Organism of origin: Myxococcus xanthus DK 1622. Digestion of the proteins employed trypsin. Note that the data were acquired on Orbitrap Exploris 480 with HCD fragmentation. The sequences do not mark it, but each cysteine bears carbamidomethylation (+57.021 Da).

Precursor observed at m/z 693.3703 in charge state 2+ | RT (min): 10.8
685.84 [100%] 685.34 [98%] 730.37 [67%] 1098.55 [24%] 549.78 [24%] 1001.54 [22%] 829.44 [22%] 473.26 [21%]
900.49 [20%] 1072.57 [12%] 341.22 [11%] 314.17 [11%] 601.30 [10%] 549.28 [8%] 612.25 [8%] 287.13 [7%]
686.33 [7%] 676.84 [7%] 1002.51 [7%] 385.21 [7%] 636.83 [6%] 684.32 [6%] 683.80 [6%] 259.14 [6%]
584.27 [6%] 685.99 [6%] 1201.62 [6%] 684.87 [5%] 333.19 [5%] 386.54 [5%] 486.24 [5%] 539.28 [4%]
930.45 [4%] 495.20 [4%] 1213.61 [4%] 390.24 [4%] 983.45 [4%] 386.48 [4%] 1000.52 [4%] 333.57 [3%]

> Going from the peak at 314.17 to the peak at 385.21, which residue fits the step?
Gap 71.04: alanine (A), residue mass 71.04.

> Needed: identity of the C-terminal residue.
K = lysine.

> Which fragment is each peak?
b3 314.17
b4 385.21
y3 390.24
b6-18 539.28
int(PQDKD) 584.27
y11(2+) 601.30
y12(2+) 636.83
p-17(2+) 684.87
y6 730.37
y7 829.44
y8 900.49
y9 1001.54
y10 1072.57
y11 1201.62

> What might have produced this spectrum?
LAEATAVPQDKDK 99%

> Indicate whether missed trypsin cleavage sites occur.
Yes, 1; the enzyme did not cut after K11.

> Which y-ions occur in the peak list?
y3, y6, y7, y8, y9, y10, y11 and y12.

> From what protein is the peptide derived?
Tetratricopeptide repeat protein (MXAN_5319, Q1D1K3), residues 587 to 599.

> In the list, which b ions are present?
b3 and b4.